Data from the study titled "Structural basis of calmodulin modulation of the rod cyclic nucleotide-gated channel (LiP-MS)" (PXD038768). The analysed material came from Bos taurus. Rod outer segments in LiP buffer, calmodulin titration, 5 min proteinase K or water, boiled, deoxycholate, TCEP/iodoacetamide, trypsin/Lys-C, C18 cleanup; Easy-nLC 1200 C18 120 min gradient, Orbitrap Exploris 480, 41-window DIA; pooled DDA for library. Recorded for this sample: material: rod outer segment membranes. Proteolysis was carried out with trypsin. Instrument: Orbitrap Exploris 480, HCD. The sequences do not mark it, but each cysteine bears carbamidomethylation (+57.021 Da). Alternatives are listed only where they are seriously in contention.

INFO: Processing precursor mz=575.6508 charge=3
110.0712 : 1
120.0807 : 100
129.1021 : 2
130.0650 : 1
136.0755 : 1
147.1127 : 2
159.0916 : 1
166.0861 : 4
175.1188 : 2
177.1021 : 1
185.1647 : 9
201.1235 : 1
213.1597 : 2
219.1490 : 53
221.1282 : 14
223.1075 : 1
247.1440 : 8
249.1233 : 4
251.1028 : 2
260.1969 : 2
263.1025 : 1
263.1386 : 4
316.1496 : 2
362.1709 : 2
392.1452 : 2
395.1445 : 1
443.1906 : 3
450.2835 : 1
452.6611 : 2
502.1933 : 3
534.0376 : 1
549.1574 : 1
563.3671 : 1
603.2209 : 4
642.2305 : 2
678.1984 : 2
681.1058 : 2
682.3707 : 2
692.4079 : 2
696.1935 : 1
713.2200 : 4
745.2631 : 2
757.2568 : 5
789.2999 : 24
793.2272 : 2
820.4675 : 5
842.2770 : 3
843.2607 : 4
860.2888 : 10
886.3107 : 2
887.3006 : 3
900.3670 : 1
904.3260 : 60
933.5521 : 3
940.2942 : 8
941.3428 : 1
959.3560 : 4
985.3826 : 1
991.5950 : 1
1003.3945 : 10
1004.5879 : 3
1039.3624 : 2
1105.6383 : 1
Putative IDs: {"TFIGNSTAIQELFKR": "confident"}
Share of listed intensity explained: 34% | Bond coverage: 10 of 14 | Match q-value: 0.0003 | Observed mass: 1723.931 Da | Peptide ends: one end was not made by the enzyme | Stretches of unproven order: T1-F2, G4-S6, F13-K14
Ion assignments: 120.08 [immonium F] | 175.12 [y1+] | 221.13 [a2+] | 249.12 [b2+] | 450.28 [y3+] | 563.37 [y4+] | 682.37 [y12++] | 692.41 [y5+] | 820.47 [y6+] | 933.55 [y7+] | 1004.59 [y8+] | 1105.64 [y9+]